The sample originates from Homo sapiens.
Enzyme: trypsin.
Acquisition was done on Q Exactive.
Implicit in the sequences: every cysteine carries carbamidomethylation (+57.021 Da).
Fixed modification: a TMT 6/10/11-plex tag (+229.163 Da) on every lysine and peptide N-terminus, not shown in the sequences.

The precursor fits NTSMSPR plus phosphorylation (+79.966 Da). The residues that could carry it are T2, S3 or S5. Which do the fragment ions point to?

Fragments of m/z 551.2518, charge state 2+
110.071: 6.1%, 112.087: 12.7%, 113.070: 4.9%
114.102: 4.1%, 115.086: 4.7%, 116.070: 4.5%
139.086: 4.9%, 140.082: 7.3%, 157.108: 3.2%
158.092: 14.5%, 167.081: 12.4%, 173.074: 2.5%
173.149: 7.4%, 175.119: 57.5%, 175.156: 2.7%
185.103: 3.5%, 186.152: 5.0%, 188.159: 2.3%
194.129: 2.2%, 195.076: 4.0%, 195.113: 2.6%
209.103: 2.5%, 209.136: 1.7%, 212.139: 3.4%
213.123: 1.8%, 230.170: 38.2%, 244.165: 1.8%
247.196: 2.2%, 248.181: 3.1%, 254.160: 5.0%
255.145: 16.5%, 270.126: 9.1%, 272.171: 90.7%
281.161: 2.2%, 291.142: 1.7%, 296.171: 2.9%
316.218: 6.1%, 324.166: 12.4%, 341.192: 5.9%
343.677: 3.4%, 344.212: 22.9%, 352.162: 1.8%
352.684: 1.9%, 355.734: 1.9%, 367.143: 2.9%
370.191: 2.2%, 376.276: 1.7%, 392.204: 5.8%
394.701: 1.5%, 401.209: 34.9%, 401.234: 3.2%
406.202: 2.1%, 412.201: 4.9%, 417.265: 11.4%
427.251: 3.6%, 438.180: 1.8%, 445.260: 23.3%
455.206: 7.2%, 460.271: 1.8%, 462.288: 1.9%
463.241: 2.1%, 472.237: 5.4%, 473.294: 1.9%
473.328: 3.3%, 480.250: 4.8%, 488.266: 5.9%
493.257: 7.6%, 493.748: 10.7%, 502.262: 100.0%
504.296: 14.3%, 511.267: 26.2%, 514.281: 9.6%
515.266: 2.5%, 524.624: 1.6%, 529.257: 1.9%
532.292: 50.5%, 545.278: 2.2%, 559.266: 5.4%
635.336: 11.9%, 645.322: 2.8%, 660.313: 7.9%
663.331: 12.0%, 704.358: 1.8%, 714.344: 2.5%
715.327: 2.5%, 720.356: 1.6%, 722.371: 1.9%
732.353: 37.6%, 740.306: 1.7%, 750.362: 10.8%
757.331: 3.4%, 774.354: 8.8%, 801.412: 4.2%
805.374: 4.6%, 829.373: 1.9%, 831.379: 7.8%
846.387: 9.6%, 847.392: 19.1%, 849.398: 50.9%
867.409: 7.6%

The modification is assigned to S5: NTSMS(+79.97)PR. Agreement with b3 at 532.292 and b4 at 663.331 is found for S5 but not for S3. b2 at 445.260, b3 at 532.292 and b4 at 663.331: consistent with S5, not with T2.

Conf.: 99%
Peak assignments: {"502.26": "precursor-H3PO4^2+", "272.17": "y2", "175.12": "y1", "532.29": "b3", "230.17": "tag ion", "732.35": "b5-H3PO4", "445.26": "b2", "344.21": "b1", "255.15": "y2-NH3", "158.09": "y1-NH3", "504.30": "a3", "112.09": "Imm-R-NH3", "663.33": "b4", "635.34": "a4", "417.27": "a2", "514.28": "b3-H2O", "660.31": "y6-H3PO4", "316.22": "a1", "341.19": "y3-H3PO4", "559.27": "y5-H3PO4", "472.24": "y4-H3PO4", "254.16": "y2-H2O", "427.25": "b2-H2O", "157.11": "y1-H2O", "645.32": "b4-H2O", "515.27": "b3-NH3"}